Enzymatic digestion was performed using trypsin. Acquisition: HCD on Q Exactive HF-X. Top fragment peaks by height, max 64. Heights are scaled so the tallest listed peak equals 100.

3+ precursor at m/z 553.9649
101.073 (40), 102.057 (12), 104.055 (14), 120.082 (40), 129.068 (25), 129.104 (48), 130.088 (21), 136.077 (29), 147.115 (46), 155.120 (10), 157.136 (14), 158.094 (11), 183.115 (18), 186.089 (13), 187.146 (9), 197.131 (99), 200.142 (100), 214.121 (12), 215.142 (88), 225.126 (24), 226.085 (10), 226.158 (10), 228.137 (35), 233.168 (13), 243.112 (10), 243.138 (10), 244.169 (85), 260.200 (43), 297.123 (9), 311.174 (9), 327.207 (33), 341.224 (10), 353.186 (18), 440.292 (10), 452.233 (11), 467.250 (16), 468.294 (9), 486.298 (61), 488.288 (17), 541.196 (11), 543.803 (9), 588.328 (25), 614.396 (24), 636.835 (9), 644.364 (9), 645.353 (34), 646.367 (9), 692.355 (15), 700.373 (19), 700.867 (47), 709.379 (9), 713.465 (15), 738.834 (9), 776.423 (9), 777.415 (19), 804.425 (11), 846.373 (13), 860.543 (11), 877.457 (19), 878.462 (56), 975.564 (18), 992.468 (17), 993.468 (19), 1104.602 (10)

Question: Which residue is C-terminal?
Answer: Lysine (K).

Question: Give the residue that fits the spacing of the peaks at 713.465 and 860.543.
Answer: Gap of 147.078 observed, consistent with residue mass 147.068 for phenylalanine (F).

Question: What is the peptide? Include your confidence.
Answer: EIQNAEDFVKPEIK
How sure: 99%

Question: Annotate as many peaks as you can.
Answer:
m/z 101.073: immonium Q
m/z 102.057: a1
m/z 120.082: immonium F
m/z 129.104: y1-18
m/z 130.088: y1-17
m/z 147.115: y1
m/z 215.142: a2
m/z 225.126: b2-18
m/z 243.138: b2
m/z 260.200: y2
m/z 353.186: b3-18
m/z 486.298: y4
m/z 488.288: y8^2
m/z 543.803: y9-18^2
m/z 588.328: y10^2
m/z 614.396: y5
m/z 636.835: y11-17^2
m/z 645.353: y11^2
m/z 700.373: y12-18^2
m/z 700.867: y12-17^2
m/z 709.379: y12^2
m/z 713.465: y6
m/z 860.543: y7
m/z 975.564: y8
m/z 1104.602: y9

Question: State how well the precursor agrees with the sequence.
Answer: We calculate m/z 553.9578, so the error is +12.8 ppm.

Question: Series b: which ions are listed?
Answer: b2.

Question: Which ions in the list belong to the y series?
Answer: y1, y2, y4, y5, y6, y7, y8, y9, y10, y11 and y12.

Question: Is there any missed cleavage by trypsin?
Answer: Missed sites: 0.